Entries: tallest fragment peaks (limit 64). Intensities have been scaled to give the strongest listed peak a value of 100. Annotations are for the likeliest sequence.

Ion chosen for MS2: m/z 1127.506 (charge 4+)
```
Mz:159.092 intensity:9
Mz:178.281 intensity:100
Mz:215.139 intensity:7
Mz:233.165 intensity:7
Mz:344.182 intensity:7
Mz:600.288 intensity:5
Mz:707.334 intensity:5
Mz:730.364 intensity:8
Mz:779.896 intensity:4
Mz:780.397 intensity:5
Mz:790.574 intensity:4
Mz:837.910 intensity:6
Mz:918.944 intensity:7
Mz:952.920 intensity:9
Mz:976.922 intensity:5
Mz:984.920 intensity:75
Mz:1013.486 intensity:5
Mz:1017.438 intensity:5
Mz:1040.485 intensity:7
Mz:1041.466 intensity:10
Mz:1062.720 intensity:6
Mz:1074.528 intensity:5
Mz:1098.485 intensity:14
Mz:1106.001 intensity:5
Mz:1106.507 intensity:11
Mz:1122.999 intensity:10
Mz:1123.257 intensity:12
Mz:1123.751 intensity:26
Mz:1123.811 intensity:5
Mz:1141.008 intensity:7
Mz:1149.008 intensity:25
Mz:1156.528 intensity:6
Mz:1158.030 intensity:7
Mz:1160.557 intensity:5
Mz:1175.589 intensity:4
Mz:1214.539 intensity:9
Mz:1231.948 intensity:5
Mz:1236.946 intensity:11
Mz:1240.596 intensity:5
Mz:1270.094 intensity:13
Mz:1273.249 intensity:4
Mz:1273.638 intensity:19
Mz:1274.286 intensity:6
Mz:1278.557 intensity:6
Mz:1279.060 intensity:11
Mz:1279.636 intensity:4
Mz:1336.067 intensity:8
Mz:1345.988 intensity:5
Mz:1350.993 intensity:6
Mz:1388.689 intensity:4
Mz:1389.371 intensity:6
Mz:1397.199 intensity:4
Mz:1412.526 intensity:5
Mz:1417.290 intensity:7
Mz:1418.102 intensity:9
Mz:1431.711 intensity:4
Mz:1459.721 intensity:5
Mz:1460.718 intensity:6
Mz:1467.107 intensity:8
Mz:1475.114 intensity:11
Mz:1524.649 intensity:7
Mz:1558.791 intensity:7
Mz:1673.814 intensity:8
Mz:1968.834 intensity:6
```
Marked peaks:
mz,ion
1412.526,y12
1968.834,y18
984.920,y18^2
1041.466,y19^2 +I
1098.485,y20^2 +N
1149.008,y21^2 +T
1214.539,y22^2 +M
1278.557,y23^2 +Q
1336.067,y24^2 +D
1475.114,y26^2 +DY
1524.649,y27^2 +V
1160.557,b11
1273.638,b12 +L
1459.721,b13 +W
730.364,b13^2
1558.791,b14 +V
779.896,b14^2
1673.814,b15 +D
918.944,b16^2 +Y
1040.485,b18^2 +DQ
1106.001,b19^2 +M
1156.528,b20^2 +T
1270.094,b22^2 +NI
952.920,y18-CH4SO^2
233.165,a2
1122.999,precursor-H2O^4
1123.257,precursor-NH3^4
159.092,W immonium
780.397,b14^2+i
1106.507,b19^2+i
1279.060,y23^2+i
1460.718,b13+i
Top candidate: IFPAVHYSMGGLWVDYDQMTNIPGLFAAGEC[+71.0371]DYSM[+15.9949]HGGNR
Assignment confidence: 0.90
Measured neutral mass: 4505.995 Da

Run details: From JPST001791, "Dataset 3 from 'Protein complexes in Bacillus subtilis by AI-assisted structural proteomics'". Sample source (organism): Bacillus subtilis subsp. subtilis str. 168. Cells crosslinked in suspension with DSSO, lysed; soluble proteome fractionated by protein SEC into pools; tryptic digestion; crosslinked peptides enriched by SCX and separated by peptide SEC; Orbitrap Fusion Lumos or Q Exactive HF LC-MS/MS. Conditions of this sample: strain: 168; material: cells, soluble proteome; treatment: in-cell crosslinking with DSSO; extract: crosslinked peptides enriched by cation exchange and size exclusion chromatography. Digestion: trypsin. Instrument of acquisition: Orbitrap Fusion Lumos.